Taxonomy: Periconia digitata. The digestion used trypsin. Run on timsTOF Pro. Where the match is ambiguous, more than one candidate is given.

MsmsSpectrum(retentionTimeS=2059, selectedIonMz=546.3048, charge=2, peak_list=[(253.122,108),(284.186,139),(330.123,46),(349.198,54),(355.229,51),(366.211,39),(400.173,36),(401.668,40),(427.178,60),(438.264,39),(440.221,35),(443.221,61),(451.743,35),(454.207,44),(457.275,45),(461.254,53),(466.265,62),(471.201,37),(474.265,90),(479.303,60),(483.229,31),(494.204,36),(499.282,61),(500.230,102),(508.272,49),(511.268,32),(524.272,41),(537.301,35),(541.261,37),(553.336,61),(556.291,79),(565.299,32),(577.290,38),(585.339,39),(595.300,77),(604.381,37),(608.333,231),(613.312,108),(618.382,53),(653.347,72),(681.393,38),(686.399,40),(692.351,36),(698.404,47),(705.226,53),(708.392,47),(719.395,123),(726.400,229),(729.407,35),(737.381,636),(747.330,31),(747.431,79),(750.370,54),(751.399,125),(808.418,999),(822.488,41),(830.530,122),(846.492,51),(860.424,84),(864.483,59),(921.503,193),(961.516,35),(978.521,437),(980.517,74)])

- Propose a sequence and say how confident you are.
  - IGLAEELIPH [99%]

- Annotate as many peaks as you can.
  355.229 is b4, 366.211 is y3, 461.254 is y8++, 466.265 is b5-H2O, 479.303 is y4, 537.301 is parent-H2O++, 595.300 is b6-H2O, 608.333 is y5, 613.312 is b6, 698.404 is a7, 708.392 is b7-H2O, 726.400 is b7, 737.381 is y6, 808.418 is y7, 921.503 is y8, 978.521 is y9